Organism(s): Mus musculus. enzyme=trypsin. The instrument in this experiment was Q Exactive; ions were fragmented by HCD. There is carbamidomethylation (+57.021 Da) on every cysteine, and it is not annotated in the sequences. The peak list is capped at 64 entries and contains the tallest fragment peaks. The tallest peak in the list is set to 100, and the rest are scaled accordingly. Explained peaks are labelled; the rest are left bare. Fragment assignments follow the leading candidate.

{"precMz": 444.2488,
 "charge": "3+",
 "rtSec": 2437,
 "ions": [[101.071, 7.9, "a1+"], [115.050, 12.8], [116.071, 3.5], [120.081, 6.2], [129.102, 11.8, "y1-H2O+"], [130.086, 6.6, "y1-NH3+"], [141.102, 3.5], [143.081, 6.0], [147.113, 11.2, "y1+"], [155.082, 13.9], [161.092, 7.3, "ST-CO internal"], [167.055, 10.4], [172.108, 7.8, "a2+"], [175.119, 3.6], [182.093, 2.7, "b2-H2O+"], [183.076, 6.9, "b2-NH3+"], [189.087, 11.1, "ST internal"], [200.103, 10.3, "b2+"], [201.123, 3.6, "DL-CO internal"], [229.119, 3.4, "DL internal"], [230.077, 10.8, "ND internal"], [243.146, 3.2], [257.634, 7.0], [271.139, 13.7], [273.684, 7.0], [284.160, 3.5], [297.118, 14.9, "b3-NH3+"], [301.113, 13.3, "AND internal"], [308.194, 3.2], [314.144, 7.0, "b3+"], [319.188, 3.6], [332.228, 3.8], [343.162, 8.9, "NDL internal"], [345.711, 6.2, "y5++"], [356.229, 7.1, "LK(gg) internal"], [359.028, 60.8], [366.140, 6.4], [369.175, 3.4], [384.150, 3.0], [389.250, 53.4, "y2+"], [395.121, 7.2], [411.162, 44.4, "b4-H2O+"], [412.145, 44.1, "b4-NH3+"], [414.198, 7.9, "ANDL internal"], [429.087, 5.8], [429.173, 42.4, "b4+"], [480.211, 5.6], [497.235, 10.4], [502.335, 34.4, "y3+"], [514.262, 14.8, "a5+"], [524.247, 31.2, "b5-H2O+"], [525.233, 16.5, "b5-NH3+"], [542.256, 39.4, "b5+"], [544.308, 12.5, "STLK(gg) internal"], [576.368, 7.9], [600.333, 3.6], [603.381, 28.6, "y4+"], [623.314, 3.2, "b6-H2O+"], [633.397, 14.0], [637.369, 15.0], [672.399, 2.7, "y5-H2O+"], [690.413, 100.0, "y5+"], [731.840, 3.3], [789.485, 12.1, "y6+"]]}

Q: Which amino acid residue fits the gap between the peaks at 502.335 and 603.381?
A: The residue mass of threonine (T) is 101.048, which matches the gap of 101.046.

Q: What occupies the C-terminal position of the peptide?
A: Lysine, i.e. K.

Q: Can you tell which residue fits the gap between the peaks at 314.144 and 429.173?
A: The two peaks differ by 115.029; this matches aspartate (D), residue mass 115.027.

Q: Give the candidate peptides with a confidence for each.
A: QANDLVSTLK(gg)K
Assignment confidence: 0.99
Other contenders: none in contention